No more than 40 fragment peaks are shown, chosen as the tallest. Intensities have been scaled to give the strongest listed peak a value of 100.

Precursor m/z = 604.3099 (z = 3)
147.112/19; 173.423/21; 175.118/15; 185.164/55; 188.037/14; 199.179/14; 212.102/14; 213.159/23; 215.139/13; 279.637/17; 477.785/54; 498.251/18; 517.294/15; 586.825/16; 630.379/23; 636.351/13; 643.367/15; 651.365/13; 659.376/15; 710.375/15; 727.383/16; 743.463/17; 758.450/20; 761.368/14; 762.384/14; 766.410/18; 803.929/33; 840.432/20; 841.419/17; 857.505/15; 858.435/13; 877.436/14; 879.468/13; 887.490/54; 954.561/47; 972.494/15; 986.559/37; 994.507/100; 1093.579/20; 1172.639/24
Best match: GM[Oxidation]GTYLWVEVENIKR
Chance of being right: 99%
Calculated monoisotopic mass: 1809.9084 Da | Error: -0.3 ppm | Explained intensity: 27% | Source protein: L-fucose/L-arabinose isomerase family protein (WMQ36_01985, A0ABV1D023) | Location: 399-413 | Organism: Enterocloster hominis | Observed mass: 1809.908 Da
What each peak is:
y1 +R 175.118
y5 659.376
y6 +V 758.450
y7 +E 887.490
y8 +V 986.559
y9 +W 1172.639
y9^2 586.825
y10^2 +L 643.367
y13^2 +GTY 803.929
y12-H2O^2 766.410
Probably co-isolated: QKEVLEMPNLIEIQK (3+), giving y1 147.112, y4 517.294, y5 630.379, y6 743.463, y7 857.505, b7 858.435, y8 954.561

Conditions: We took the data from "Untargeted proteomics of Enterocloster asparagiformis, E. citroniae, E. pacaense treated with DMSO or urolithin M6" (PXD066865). Conditions of this sample: material: cell lysate; treatment: vehicle (DMSO); time: 4 h. For digestion, trypsin was used. Measurements were performed with Orbitrap Fusion as the instrument.